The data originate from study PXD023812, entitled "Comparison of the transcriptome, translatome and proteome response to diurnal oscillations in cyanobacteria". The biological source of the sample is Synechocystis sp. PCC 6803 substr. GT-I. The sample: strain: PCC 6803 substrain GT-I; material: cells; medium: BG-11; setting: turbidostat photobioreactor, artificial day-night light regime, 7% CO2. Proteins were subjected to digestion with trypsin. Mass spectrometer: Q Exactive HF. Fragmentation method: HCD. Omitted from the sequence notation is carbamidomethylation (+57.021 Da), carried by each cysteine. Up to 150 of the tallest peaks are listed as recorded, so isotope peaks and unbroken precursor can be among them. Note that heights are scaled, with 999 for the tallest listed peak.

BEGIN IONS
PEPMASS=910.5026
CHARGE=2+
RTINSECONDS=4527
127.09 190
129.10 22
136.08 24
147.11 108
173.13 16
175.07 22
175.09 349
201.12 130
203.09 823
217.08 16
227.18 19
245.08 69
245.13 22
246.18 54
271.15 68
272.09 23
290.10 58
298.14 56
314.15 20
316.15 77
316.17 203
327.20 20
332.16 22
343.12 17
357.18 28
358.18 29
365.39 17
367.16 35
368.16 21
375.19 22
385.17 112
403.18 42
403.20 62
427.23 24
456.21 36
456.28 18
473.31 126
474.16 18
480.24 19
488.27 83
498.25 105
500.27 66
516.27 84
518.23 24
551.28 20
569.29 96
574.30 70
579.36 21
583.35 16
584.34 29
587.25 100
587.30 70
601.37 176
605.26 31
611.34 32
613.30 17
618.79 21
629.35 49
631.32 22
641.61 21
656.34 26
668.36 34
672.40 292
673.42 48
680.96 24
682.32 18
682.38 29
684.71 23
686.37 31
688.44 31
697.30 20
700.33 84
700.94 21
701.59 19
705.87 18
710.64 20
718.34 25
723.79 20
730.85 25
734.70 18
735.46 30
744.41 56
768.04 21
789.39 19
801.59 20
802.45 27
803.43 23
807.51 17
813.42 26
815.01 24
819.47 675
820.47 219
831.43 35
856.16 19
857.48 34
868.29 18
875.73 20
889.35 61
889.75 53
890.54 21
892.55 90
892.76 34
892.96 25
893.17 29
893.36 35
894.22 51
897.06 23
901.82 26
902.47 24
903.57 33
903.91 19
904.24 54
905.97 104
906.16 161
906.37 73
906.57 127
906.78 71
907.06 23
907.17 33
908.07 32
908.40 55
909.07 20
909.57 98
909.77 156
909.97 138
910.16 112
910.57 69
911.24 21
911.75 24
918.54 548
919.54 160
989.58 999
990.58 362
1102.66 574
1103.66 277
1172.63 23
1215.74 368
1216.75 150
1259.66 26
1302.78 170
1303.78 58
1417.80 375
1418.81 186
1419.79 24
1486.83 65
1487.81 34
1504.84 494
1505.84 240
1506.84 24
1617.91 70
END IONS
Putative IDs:
1) AMLSN[Deamidated]SLLAVFAQNLVK, probability 99%
PTMs: deamidation on N5; Calculated monoisotopic mass: 1818.9914 Da; Mass error: -0.4 ppm; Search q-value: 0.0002; Taxon: Synechocystis sp.
Ions assigned: 989.58 y9 | 203.09 b2 | 819.47 y7 | 1102.66 y10 | 918.54 y8 | 1504.84 y14 | 1417.80 y13 | 1215.74 y11 | 990.58 y9 M+1 | 175.09 a2 | 672.40 y6 | 1103.66 y10 M+1 | 1505.84 y14 M+1 | 820.47 y7 M+1 | 316.17 b3 | 1418.81 y13 M+1 | 601.37 y5 | 1302.78 y12 | 919.54 y8 M+1 | 1216.75 y11 M+1 | 201.12 int. LS | 473.31 y4 | 147.11 y1 | 587.25 b6-H2O | 700.33 b7-H2O | 316.15 int. LSN[Deamidated] | 1617.91 y15 | 1486.83 y14-H2O | 403.20 b4 | 290.10 int. SN[Deamidated]S | 1303.78 y12 M+1 | 744.41 y14-NH3++ | 298.14 int. LSN[Deamidated]-H2O | 246.18 y2 | 831.43 b8 | 605.26 b6 | 584.34 y5-NH3 | 802.45 y7-NH3 | 813.42 b8-H2O | 718.34 b7 | 1506.84 y14 M+2 | 902.47 b9 | 427.23 int. AQNL | 518.23 b5 | 272.09 int. SN[Deamidated]S-H2O | 803.43 a8 | 245.13 int. ML | 129.10 y1-H2O | 332.16 int. MLS | 314.15 int. AQN | 327.20 int. NLV | 227.18 int. LL | 456.28 y4-NH3 | 173.13 int. LS-CO